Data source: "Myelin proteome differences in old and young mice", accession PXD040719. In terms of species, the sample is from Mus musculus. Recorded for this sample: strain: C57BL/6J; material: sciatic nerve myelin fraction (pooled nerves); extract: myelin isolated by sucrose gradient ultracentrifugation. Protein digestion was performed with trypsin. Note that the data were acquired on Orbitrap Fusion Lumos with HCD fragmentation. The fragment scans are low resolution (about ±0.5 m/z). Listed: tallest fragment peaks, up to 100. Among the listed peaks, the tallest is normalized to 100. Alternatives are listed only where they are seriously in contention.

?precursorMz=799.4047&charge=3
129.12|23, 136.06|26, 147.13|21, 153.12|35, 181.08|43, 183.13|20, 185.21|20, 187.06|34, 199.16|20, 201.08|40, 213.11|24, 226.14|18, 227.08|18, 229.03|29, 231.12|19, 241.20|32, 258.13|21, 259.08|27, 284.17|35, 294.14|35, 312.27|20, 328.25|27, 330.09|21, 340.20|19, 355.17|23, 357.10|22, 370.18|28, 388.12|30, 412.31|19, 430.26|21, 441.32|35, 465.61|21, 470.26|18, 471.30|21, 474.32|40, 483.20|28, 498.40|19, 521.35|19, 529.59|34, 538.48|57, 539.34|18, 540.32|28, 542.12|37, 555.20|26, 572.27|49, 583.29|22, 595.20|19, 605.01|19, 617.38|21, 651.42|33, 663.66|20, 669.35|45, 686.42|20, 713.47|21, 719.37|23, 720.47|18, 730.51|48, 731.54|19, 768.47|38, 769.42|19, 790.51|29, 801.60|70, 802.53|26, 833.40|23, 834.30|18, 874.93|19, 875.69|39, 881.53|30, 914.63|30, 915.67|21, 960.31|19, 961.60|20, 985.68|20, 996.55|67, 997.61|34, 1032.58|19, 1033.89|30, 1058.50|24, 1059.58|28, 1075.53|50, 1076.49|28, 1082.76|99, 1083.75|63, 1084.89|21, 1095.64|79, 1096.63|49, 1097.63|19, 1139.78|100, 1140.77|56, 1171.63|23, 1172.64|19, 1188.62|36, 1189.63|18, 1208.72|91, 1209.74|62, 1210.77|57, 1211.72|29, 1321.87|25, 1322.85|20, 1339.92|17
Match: (carb)-HIDYFNNQIIVDLVEQQHK
Certainty: moderate, 75%
Not ruled out: n/a
Measured neutral mass: 2395.192 Da
Annotated peaks: 147.13 is y1; 284.17 is y2; 412.31 is y3; 540.32 is y4; 669.35 is y5; 768.47 is y6; 881.53 is y7; 996.55 is y8; 1095.64 is y9; 1208.72 is y10; 605.01 is y10++; 1321.87 is y11; 663.66 is y16+++; 181.08 is b1; 294.14 is b2; 572.27 is b4; 719.37 is b5; 833.40 is b6; 474.32 is b7++; 1075.53 is b8; 538.48 is b8++; 1188.62 is b9; 651.42 is b10++; 129.12 is y1-H2O; 1058.50 is b8-NH3; 153.12 is a1; 441.32 is y11+++ or y7++; 136.06 is Y immonium; 769.42 is y6 isotope; 997.61 is y8 isotope; 1076.49 is b8 isotope; 1096.63 is y9 isotope; 1189.63 is b9 isotope; 1209.74 is y10 isotope; 1322.85 is y11 isotope